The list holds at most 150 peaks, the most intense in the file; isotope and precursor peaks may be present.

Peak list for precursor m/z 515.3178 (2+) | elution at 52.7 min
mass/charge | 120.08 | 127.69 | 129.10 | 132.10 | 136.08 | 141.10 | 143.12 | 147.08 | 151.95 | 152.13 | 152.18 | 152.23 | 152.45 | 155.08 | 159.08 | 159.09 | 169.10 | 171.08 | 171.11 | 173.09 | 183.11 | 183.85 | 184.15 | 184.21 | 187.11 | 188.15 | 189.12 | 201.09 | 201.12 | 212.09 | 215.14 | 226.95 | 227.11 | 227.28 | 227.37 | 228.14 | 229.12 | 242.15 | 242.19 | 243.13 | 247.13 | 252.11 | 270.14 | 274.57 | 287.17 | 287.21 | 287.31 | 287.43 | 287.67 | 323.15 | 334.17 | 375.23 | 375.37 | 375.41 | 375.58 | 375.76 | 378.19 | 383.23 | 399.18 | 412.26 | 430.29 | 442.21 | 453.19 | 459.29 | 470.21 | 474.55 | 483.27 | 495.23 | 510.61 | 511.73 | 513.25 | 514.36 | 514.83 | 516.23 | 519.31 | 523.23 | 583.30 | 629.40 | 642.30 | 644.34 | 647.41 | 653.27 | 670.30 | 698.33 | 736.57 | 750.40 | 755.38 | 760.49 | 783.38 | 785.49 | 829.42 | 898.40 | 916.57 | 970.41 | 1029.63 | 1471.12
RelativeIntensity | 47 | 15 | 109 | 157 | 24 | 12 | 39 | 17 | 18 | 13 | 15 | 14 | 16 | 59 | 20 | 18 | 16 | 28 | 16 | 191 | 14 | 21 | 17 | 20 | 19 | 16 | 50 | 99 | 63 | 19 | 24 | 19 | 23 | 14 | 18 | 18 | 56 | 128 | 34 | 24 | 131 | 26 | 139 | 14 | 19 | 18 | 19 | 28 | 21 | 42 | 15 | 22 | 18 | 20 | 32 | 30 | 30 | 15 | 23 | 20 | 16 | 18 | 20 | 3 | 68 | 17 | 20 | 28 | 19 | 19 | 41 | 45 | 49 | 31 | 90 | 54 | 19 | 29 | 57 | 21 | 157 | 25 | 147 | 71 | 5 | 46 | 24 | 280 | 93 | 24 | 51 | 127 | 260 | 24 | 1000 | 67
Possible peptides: {"[Acetyl]-AGVLKKTTGL": 0.99}
Chemical formula: C46H84N12O14
Calculated mass: 1028.6230 Da
Error: -1.9 ppm
Explained intensity: 45%
Backbone bonds with an ion: 7 of 9
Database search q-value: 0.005
Protein match: NADH dehydrogenase [ubiquinone] 1 alpha subcomplex subunit 5 (NDUFA5, Q16718)
Residues: 2-11
Protein's organism: Homo sapiens
Measured neutral mass: 1028.621 Da
Peak annotations:
ion	m/z
y1	132.10
b2	171.08
y2-H2O	171.11
y2	189.12
a3	242.15
b3	270.14
b4	383.23
b8-H2O^2	412.26
y8^2	430.29
y5	519.31
y6-H2O	629.40
y6	647.41
y7	760.49
y9	916.57
precursor	1029.63

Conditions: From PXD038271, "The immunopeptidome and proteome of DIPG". organism=Homo sapiens. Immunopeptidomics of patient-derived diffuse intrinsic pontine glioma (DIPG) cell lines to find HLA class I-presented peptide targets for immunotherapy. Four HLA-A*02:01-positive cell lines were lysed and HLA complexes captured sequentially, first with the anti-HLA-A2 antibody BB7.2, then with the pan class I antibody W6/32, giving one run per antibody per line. Enzyme field: none; sample not digested.